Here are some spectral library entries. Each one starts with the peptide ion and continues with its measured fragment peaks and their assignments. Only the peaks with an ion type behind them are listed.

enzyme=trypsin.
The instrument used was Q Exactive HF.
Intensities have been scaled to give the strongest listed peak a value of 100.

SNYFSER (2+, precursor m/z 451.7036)
112.087 1 R-NH3 immonium
120.081 14 F immonium
136.076 43 Y immonium
158.092 8 y1-NH3
174.087 5 a2
175.119 100 y1
185.056 17 b2-NH3
202.082 43 b2
217.081 6 internal-SE
374.167 9 y3-NH3
391.193 68 y3
520.251 1 y4-H2O
521.234 4 y4-NH3
538.262 47 y4
701.327 48 y5
798.338 5 y6-NH3
ID confidence: fairly high

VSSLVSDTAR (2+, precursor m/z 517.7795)
159.113 38 a2
169.097 13 b2-H2O
173.128 62 internal-SL-CO
175.120 44 y1
183.113 18 internal-SL-H2O
187.108 25 b2
201.123 87 internal-SL
256.130 26 b3-H2O
347.203 57 y3
462.227 14 y4
549.261 100 y5
630.321 14 y6-H2O
648.331 86 y6
848.439 40 y8
935.470 33 y9
ID confidence: high

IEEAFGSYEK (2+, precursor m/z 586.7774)
120.081 33 F immonium
129.103 40 y1-H2O
130.087 9 y1-NH3
136.076 14 Y immonium
147.113 23 y1
215.139 100 a2
243.133 54 b2
258.143 6 y2-H2O
276.156 18 y2
344.181 15 a3
372.177 9 b3
439.213 17 y3
583.274 45 y5
730.343 34 y6
801.385 24 y7
930.416 35 y8
1059.462 16 y9
ID confidence: high

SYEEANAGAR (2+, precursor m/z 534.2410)
136.076 24 Y immonium
175.120 10 y1
223.107 100 a2
251.103 18 b2
303.177 5 y3
374.214 6 y4
488.259 10 y5
559.294 18 y6
688.335 25 y7
799.376 5 y8-H2O
817.381 39 y8
ID confidence: high

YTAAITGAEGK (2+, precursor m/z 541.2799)
136.076 100 Y immonium
159.076 3 internal-TG
173.092 5 internal-TA
186.124 6 y2-H2O
204.134 18 y2
215.140 4 internal-IT
237.125 47 a2
247.107 41 b2-H2O
265.118 14 b2
315.166 13 y3-H2O
318.144 22 b3-H2O
333.177 13 y3
336.155 6 b3
359.155 7 internal-TGAE
404.214 9 y4
407.189 4 b4
461.235 21 y5
544.273 4 y6-H2O
562.282 42 y6
675.367 17 y7
746.401 20 y8
817.436 22 y9
918.484 7 y10
ID confidence: high